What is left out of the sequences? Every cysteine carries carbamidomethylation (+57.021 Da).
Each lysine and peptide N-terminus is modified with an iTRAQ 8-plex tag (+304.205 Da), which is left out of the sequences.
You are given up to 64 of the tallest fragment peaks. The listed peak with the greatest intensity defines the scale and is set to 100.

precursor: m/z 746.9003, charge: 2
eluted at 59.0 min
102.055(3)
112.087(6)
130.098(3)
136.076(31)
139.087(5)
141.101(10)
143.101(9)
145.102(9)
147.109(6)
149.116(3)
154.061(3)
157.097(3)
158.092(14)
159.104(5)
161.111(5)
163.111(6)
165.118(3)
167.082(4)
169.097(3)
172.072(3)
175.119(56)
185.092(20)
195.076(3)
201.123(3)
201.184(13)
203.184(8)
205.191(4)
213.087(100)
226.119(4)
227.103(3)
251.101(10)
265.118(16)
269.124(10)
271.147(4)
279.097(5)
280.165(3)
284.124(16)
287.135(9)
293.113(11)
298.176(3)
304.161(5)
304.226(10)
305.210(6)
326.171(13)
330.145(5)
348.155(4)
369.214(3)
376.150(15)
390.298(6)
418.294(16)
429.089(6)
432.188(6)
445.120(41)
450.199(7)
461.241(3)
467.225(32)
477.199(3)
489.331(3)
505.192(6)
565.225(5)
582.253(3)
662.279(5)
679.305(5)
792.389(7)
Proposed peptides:
- IAPDLPDYER | 0.99
Molecular formula: C60[13C]7H105N16[15N]O21 | Theoretical neutral mass: 1491.7876 Da | Precursor error: -1.0 ppm | Backbone bonds with an ion: 8 of 9 | Precursor neutral mass: 1491.786 Da | Order taken from the database: P3-D4
Peak labels:
102.055(3) (imm(E))
112.087(6) (imm(R-17))
130.098(3) (unassigned)
136.076(31) (imm(Y))
139.087(5) (unassigned)
141.101(10) (unassigned)
143.101(9) (unassigned)
145.102(9) (unassigned)
147.109(6) (unassigned)
149.116(3) (unassigned)
154.061(3) (unassigned)
157.097(3) (unassigned)
158.092(14) (y1-17)
159.104(5) (unassigned)
161.111(5) (unassigned)
163.111(6) (unassigned)
165.118(3) (unassigned)
167.082(4) (unassigned)
169.097(3) (unassigned)
172.072(3) (unassigned)
175.119(56) (y1)
185.092(20) (unassigned)
195.076(3) (unassigned)
201.123(3) (unassigned)
201.184(13) (unassigned)
203.184(8) (unassigned)
205.191(4) (unassigned)
213.087(100) (unassigned)
226.119(4) (unassigned)
227.103(3) (unassigned)
251.101(10) (unassigned)
265.118(16) (unassigned)
269.124(10) (unassigned)
271.147(4) (unassigned)
279.097(5) (unassigned)
280.165(3) (unassigned)
284.124(16) (int(APD))
287.135(9) (y2-17)
293.113(11) (unassigned)
298.176(3) (unassigned)
304.161(5) (y2)
304.226(10) (unassigned)
305.210(6) (intact tag)
326.171(13) (int(PDL))
330.145(5) (unassigned)
348.155(4) (unassigned)
369.214(3) (unassigned)
376.150(15) (int(PDY))
390.298(6) (a1)
418.294(16) (b1)
429.089(6) (unassigned)
432.188(6) (unassigned)
445.120(41) (unassigned)
450.199(7) (y3-17)
461.241(3) (unassigned)
467.225(32) (y3)
477.199(3) (unassigned)
489.331(3) (b2)
505.192(6) (int(PDYE))
565.225(5) (y4-17)
582.253(3) (y4)
662.279(5) (y5-17)
679.305(5) (y5)
792.389(7) (y6)

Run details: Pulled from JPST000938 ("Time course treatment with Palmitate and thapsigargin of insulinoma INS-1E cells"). The sample was taken from Rattus rattus. Recorded for this sample: material: INS-1E insulinoma cells; strain: INS-1E. Proteolytic enzyme: trypsin. Instrument = LTQ Orbitrap Velos; fragmentation = HCD.